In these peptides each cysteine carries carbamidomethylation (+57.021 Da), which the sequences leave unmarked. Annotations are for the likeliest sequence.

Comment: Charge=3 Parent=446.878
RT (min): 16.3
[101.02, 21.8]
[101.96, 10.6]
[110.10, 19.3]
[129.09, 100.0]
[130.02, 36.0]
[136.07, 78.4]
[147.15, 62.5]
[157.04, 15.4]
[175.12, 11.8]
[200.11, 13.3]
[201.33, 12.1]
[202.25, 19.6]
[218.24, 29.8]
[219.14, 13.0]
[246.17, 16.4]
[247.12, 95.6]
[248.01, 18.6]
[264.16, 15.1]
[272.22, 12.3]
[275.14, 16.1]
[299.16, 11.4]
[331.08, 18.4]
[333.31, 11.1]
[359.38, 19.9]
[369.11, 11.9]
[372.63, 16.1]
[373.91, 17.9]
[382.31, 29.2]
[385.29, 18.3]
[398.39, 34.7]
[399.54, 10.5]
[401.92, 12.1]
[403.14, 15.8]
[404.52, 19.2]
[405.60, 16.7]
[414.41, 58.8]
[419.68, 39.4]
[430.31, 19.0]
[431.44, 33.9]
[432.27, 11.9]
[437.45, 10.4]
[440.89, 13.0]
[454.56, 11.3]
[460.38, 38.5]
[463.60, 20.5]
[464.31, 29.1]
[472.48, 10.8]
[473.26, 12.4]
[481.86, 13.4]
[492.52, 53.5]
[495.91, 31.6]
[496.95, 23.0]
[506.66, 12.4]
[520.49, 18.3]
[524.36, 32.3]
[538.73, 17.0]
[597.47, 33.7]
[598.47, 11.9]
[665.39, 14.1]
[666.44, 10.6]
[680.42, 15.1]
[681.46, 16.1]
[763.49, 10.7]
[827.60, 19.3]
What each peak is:
147.15	y1
218.24	y2
460.38	y4
597.47	y5
299.16	y5²⁺
495.91	y8²⁺
524.36	y9²⁺
129.09	y1-H2O
275.14	b2-NH3
430.31	b4-H2O
264.16	a2
110.10	Imm-H
136.07	Imm-Y
598.47	y5 M+1
Proposed sequence: QYGVM[Oxidation]M[Oxidation]HEIAK
Confidence: 99%
Other candidates: nothing close
Elemental formula: C57H91N15O18S2
Calculated mass: 1337.6108 Da
Intensity explained: 33%
From protein: Uncharacterized protein (TGME49_222350, S8GJP0)
Precursor neutral mass: 1337.612 Da

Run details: The sample material stems from Toxoplasma gondii. Proteolysis: trypsin. The spectra were recorded on Orbitrap Eclipse. Fragment m/z values are accurate only to about 0.5.